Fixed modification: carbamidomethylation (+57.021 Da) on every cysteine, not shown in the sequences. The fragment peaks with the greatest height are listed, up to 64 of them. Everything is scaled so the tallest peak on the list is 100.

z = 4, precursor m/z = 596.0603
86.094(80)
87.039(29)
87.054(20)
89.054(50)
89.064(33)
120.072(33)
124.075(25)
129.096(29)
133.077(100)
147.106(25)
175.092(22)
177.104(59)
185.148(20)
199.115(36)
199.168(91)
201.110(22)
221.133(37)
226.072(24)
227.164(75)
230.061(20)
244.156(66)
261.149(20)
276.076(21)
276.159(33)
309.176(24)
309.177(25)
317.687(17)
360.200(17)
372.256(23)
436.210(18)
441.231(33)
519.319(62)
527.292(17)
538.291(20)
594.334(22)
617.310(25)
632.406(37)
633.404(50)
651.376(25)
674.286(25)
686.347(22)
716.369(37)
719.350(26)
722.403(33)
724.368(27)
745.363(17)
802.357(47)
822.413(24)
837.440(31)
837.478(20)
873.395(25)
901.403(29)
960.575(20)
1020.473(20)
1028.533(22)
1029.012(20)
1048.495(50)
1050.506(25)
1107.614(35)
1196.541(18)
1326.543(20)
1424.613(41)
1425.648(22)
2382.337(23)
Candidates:
  LLVCDIREQFFNDVLFKPK (good)
Calculated monoisotopic mass: 2380.2613 Da
Intensity explained: 15%
Bond coverage: 6 of 18
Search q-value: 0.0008
Order taken from the database: L1-V3, C4-D5, I6-F10, F11-V14, K17-K19
Ion assignments: 372.256 -> y3, 519.319 -> y4, 632.406 -> y5, 1107.614 -> y9, 594.334 -> y14+++, 1028.533 -> y16++, 86.094 -> L/I immonium, 87.054 -> N immonium

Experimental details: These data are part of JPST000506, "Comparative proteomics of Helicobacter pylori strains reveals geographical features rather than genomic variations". Sample details: organism: Helicobacter pylori. Protein cleavage by trypsin.